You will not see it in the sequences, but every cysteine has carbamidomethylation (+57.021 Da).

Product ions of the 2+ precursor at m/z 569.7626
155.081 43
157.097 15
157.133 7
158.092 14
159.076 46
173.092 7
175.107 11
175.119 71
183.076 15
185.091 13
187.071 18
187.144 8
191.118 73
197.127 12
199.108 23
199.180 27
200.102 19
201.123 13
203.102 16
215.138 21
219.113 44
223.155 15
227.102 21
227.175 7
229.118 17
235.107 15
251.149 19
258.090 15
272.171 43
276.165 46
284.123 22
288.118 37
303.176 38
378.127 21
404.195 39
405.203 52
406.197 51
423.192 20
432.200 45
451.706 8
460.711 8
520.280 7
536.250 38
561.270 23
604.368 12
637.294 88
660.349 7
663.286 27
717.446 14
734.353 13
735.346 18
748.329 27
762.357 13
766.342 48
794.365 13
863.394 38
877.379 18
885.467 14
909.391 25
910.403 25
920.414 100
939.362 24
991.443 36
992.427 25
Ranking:
#1 FAGPETMETR [near certain]
Modifications: none | Elemental formula: C48H75N13O17S | Share of listed intensity explained: 48% | Cleavages seen: 8 of 9 | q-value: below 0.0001 | Protein match: Enoyl-CoA hydratase/isomerase family protein (SPO3700, Q5LM64) | Protein positions: 503-512 | Protein's organism: Ruegeria pomeroyi | Neutral mass: 1137.511 Da | Residues whose order the peaks leave open: M7-E8
Matched peaks:
mz,ion
155.081,internal GP
158.092,y1-17
175.119,y1
191.118,a2
199.108,internal PE-28
219.113,b2
227.102,internal PE
276.165,y2
284.123,internal GPE
423.192,y7-18^2+
432.200,y7^2+
451.706,y8-18^2+
460.711,y8^2+
536.250,y4
637.294,y5
748.329,y6-18
766.342,y6
863.394,y7
920.414,y8
991.443,y9
Likely co-fragmented peptide: FDDVMNDQR (2+), giving y2 303.176, b3 378.127, y5 663.286, y6 762.357, y7 877.379

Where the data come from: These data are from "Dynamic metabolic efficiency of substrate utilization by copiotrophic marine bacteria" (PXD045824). Species listed for the study: Alteromonas macleodii and Ruegeria pomeroyi DSS-3. Experimental condition: strain: DSS-3; material: cells; medium: acetate. The proteins had been digested by trypsin. The measurements were made on Orbitrap Fusion.